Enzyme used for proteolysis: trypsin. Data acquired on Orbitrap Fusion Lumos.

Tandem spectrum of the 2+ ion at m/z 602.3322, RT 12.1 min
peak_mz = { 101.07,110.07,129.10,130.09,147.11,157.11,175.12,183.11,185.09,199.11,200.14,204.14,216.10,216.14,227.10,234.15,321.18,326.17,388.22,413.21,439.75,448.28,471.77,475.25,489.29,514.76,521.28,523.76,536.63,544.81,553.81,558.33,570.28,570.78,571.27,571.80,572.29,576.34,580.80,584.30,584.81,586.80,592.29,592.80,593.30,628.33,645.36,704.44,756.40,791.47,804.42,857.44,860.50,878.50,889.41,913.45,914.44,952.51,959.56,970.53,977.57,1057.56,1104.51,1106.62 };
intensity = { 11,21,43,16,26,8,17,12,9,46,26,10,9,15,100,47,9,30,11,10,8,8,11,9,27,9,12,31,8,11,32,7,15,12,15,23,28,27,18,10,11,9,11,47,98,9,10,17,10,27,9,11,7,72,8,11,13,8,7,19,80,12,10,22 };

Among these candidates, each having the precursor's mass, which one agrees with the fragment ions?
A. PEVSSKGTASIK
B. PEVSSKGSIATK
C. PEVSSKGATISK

The answer is C. Compare the matched b and y ions: 16 for A, 15 for B and 20 for C.

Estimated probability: 0.99
Fragment ions:
| m/z | ion |
|---|---|
| 129.10 | y(1)-H2O |
| 130.09 | y(1)-NH3 |
| 147.11 | y(1) |
| 199.11 | a(2) |
| 216.14 | y(2)-H2O |
| 227.10 | b(2) |
| 234.15 | y(2) |
| 326.17 | b(3) |
| 413.21 | b(4) |
| 439.75 | y(9)++ |
| 448.28 | y(4) |
| 489.29 | y(10)++ |
| 544.81 | y(11)-H2O++ |
| 553.81 | y(11)++ |
| 558.33 | y(6)-H2O |
| 576.34 | y(6) |
| 628.33 | b(6) |
| 704.44 | y(7) |
| 756.40 | b(8) |
| 791.47 | y(8) |
| 857.44 | b(9) |
| 860.50 | y(9)-H2O |
| 878.50 | y(9) |
| 952.51 | b(10)-H2O |
| 959.56 | y(10)-H2O |
| 970.53 | b(10) |
| 977.57 | y(10) |
| 1057.56 | b(11) |
| 1106.62 | y(11) |